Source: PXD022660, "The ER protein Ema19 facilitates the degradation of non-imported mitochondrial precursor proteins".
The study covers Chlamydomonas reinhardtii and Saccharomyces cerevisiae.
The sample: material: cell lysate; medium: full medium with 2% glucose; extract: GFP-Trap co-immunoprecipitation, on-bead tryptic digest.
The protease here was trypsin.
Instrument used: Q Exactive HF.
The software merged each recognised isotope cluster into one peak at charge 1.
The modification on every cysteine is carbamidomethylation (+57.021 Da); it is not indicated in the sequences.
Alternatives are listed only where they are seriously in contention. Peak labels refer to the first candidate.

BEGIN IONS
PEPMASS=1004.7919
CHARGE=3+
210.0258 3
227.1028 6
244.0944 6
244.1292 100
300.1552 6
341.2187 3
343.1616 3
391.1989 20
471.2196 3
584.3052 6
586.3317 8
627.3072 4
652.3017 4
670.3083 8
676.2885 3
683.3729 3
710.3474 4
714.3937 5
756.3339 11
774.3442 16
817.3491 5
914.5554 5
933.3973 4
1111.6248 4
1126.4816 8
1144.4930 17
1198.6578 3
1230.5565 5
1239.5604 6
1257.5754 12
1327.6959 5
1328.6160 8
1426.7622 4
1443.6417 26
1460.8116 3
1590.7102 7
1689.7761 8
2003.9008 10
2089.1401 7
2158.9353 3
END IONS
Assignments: y2 +PQ 244.1292; y3 +F 391.1989; b4 341.2187; b8 627.3072; b9 +M[Oxidation] 774.3442; b13 1144.4930; b14 +L 1257.5754; b15 +A 1328.6160; b16 +D 1443.6417; b17 +F 1590.7102; b18 +V 1689.7761; b21 +ENA 2003.9008; y2-NH3 227.1028; b9-CH4SO 710.3474; b9-H2O 756.3339; b13-H2O 1126.4816; b14-H2O 1239.5604; b23-NH3 2158.9353; internal-EN 244.0944; internal-LAD 300.1552; internal-VEN 343.1616
Peptide call: LGLGGGGDM[Oxidation]PGSELADFVENADGFAEVFPQ (90%)
Modifications: oxidation on M9 | Monoisotopic mass: 3011.3495 Da | Explained intensity: 77% | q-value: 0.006 | Precursor neutral mass: 3011.354 Da | Peptide ends: one end was not made by the enzyme | Order not fixed by the main ion series: L1-G4, G5-D8, P10-E13, E19-A21, D22-V27, P29-Q30